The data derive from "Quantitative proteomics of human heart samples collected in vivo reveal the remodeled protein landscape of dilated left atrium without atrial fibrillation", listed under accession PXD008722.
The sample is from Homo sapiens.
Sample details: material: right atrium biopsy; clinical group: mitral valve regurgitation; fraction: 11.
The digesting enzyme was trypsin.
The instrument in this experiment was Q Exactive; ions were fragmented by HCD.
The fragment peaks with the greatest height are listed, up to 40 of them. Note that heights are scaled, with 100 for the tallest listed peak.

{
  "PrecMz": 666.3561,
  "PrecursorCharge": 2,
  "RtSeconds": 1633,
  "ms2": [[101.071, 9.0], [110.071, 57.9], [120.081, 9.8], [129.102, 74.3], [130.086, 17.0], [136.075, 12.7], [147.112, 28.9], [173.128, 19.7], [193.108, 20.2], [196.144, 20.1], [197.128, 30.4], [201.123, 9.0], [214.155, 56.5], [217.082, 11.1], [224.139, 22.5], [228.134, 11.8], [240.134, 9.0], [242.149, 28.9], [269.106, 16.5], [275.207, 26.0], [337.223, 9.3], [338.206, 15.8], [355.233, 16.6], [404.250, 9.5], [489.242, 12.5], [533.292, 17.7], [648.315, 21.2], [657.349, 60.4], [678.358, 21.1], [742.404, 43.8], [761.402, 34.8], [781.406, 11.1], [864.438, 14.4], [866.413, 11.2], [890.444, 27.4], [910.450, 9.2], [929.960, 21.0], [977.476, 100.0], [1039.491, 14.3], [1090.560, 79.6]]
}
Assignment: QLLSELDEEKK (99%)
Modifications: none
Precursor error: -0.3 ppm
Backbone bonds with an ion: 9 of 10
Source protein: SH3 domain-containing kinase-binding protein 1 (SH3KBP1, Q96B97)
Position in protein: 636-646
Species: Homo sapiens
Precursor neutral mass: 1330.698 Da
Peaks accounted for: 101.07 a_1 | 129.10 y_1-H2O | 130.09 y_1-NH3 | 147.11 y_1 | 173.13 internal-LS-CO | 201.12 internal-LS | 214.16 a_2 | 217.08 internal-SE | 224.14 b_2-H2O | 242.15 b_2 | 275.21 y_2 | 337.22 b_3-H2O | 338.21 b_3-NH3 | 355.23 b_3 | 404.25 y_3 | 489.24 y_8²⁺ | 533.29 y_4 | 648.32 y_5 | 657.35 prec-H2O²⁺ | 761.40 y_6 | 781.41 b_7-H2O | 890.44 y_7 | 910.45 b_8-H2O | 977.48 y_8 | 1039.49 b_9-H2O | 1090.56 y_9